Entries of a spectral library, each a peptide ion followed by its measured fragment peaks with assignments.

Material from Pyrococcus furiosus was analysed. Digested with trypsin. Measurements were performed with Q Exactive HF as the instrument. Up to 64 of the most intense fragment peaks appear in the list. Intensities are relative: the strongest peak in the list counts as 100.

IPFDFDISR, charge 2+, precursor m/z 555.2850
996.475|17 = y8
899.425|74 = y7
753.354|11
752.362|58 = y6
637.331|36 = y5
544.500|8
518.896|8
513.496|7
498.742|9 = y8²⁺
417.602|8
375.264|39
360.153|10 = internal PFD
341.245|13
295.114|7
245.129|8
217.133|50
216.123|100
213.548|7
206.657|100
183.149|19 = a2
175.120|14 = y1
165.054|13
140.144|31
126.485|7
123.117|8
120.081|40 = imm F
118.502|7
116.068|6
Estimated probability: 99%

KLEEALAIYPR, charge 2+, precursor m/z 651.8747
1298.893|5
1174.641|34 = y10
1146.054|5
1061.560|55 = y9
932.513|22 = y8
803.469|18 = y7
732.436|11 = y6
619.354|26 = y5
548.311|7 = y4
514.241|7
272.173|17 = y2
255.145|16 = y2-NH3
224.176|6 = b2-H2O
215.139|6
213.123|5
205.740|76
197.165|10
187.237|4
185.127|6 = internal AL
175.119|22 = y1
147.112|8
141.702|4
141.102|21
136.076|49 = imm Y
130.086|8
129.102|100
120.081|7
110.071|6
Estimated probability: 99%

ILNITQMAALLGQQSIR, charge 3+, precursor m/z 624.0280
1187.644|3 = y11
1056.611|6 = y10
985.576|14 = y9
956.518|6 = b9
939.498|5 = b9-NH3
938.525|2
914.540|13 = y8
885.487|5 = b8
868.469|2 = b8-NH3
843.442|4
826.413|3
815.443|3
814.452|6 = b7
801.456|45 = y7
797.423|3 = b7-NH3
772.406|4
730.358|3
713.327|3
688.373|100 = y6
683.409|11 = b6
671.347|8 = y6-NH3
666.384|4 = b6-NH3
665.397|4 = b6-H2O
659.323|2
654.326|2
631.352|12 = y5
616.312|4
614.325|3 = y5-NH3
570.320|3
503.291|13 = y4
486.267|4 = y4-NH3
485.260|2
454.301|3 = b4
443.250|3
432.191|3 = internal TQMA
426.305|2 = a4
407.727|2
401.201|2
375.235|11 = y3
361.153|2 = internal TQM
343.184|2
341.218|14 = b3
333.204|3
325.189|2
311.171|4
288.204|4 = y2
271.177|3 = y2-NH3
269.173|2
230.114|6 = internal TQ
228.134|9 = internal LN
227.176|15 = b2
205.405|11
203.095|2
200.150|10
199.181|25 = a2
186.087|5 = internal GQ
175.118|21 = y1
169.074|2
158.092|3 = y1-NH3
157.134|3
129.079|2
123.081|3
120.081|2
115.080|2
Estimated probability: 99%

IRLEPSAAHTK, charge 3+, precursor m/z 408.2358
786.034|7
711.369|8 = y7
678.391|13 = b6-H2O
614.324|17 = y6
595.532|7
527.290|10 = y5
512.317|77 = b4
484.322|14 = a4
456.257|7 = y4
384.524|7
383.277|17 = b3
367.209|15 = y3-H2O
336.499|7
282.189|9
270.192|29 = b2
253.166|29 = b2-NH3
248.161|7 = y2
239.113|16 = internal HT
227.021|7
225.855|7
206.650|100
153.674|6
147.113|11 = y1
130.086|7 = y1-NH3
129.102|18 = y1-H2O
110.072|50 = imm H
Estimated probability: 99%